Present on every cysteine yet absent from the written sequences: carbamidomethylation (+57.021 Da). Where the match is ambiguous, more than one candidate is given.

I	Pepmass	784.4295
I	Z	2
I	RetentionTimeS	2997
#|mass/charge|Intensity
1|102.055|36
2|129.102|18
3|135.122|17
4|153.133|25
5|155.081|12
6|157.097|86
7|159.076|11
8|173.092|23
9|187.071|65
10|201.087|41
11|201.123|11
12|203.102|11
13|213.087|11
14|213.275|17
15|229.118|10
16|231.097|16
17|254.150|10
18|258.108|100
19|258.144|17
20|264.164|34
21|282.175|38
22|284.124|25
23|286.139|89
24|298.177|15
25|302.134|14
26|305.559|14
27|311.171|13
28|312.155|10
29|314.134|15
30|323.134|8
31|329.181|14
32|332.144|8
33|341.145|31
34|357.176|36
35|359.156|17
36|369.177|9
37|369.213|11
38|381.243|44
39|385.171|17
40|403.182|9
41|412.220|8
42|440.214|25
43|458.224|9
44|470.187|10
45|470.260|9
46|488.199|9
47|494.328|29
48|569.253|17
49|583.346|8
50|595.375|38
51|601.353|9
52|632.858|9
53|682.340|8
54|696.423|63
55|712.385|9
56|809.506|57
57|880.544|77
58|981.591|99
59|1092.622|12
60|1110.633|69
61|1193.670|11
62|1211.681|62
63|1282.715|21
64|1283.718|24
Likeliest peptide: VGEATETALTTLVEK(+6.02)
Confidence: 0.99
Elemental formula: C61[13C]6H116N16O26
Calculated monoisotopic mass: 1566.8448 Da
Precursor mass error: -0.2 ppm
Backbone bonds with an ion: 13 of 14
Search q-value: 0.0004
From protein: Sarcoplasmic/endoplasmic reticulum calcium ATPase 1 (Atp2a1, Q8R429)
Position in protein: 437-451
Species: Mus musculus
Precursor neutral mass: 1566.844 Da
Peaks accounted for:
* 153.133 = y1
* 282.175 = y2
* 381.243 = y3
* 494.328 = y4
* 595.375 = y5
* 696.423 = y6
* 809.506 = y7
* 880.544 = y8
* 981.591 = y9
* 1110.633 = y10
* 1211.681 = y11
* 1282.715 = y12
* 157.097 = b2
* 286.139 = b3
* 357.176 = b4
* 458.224 = b5
* 135.122 = y1-18
* 264.164 = y2-18
* 1092.622 = y10-18
* 1193.670 = y11-18
* 632.858 = y12-18^2
* 440.214 = b5-18
* 569.253 = b6-18
* 129.102 = a2
* 258.144 = a3
* 329.181 = a4
* 155.081 = internal AT-18
* 159.076 = internal GE-28
* 173.092 = internal AT
* 187.071 = internal GE
* 201.087 = internal EA
* 201.123 = internal VE-28
* 203.102 = internal TT
* 213.087 = internal TE-18
* 229.118 = internal VE
* 231.097 = internal TE
* 258.108 = internal GEA
* 284.124 = internal EAT-18
* 302.134 = internal EAT
* 314.134 = internal TET-18
* 332.144 = internal TET
* 359.156 = internal GEAT
* 403.182 = internal ATET
* 102.055 = immonium E
* 1283.718 = y12 iso1

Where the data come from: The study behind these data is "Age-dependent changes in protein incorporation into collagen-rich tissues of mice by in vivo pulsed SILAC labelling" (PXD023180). The biological material was derived from Mus musculus. Bone/cartilage: DTT/IAA, 4 M GuHCl, trypsin; plasma and cryomilled skin: urea/SDS extraction, methanol/chloroform precipitation, trypsin; C18 SPE. Nano-LC (50 cm EASY-Spray, 60 min gradient) on Orbitrap Fusion Lumos or Q Exactive HF. The digestion used trypsin. Fragmentation was carried out by HCD.